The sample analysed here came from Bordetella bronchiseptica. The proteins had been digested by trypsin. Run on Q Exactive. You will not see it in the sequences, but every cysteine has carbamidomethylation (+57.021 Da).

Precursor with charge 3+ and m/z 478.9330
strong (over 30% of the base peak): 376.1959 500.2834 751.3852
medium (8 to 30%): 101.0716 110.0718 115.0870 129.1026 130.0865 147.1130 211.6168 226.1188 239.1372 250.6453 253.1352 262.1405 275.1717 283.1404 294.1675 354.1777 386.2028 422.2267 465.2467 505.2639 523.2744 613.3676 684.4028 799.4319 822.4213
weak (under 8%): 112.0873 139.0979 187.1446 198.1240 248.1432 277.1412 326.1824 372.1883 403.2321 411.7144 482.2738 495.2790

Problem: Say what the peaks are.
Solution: y_1 (147.1130) | y_3 (275.1717) | y_4 (403.2321) | y_5 (500.2834) | y_5²⁺ (250.6453) | y_6 (613.3676) | y_7 (684.4028) | y_8 (799.4319) | b_2 (294.1675) | b_3 (422.2267) | b_3²⁺ (211.6168) | b_4 (523.2744) | b_4²⁺ (262.1405) | b_6 (751.3852) | b_6²⁺ (376.1959) | b_7 (822.4213) | b_7²⁺ (411.7144) | y_1-H2O (129.1026) | y_1-NH3 (130.0865) | y_4-NH3 (386.2028) | b_2-NH3 (277.1412) | b_4-H2O (505.2639) | b_4-H2O²⁺ (253.1352) | a_4 (495.2790) | int(PQ-CO) (198.1240) | int(PQ) (226.1188) | int(PQG) (283.1404) | int(PQGA) (354.1777) | Q immonium (101.0716) | H immonium (110.0718) | R-NH3 immonium (112.0873)

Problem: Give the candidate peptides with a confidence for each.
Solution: RHQTLDALPQGAK (prob. 0.99)

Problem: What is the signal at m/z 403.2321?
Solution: Peak m/z 403.2321 -> y_4: the last 4 residues (QGAK), charge 1+.

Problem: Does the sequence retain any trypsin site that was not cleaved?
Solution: The peptide has 1, after R1.

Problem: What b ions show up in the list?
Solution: b2, b3, b4, b6 and b7.

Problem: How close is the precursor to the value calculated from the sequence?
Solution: Error +2.3 ppm vs. calculated m/z 478.9319.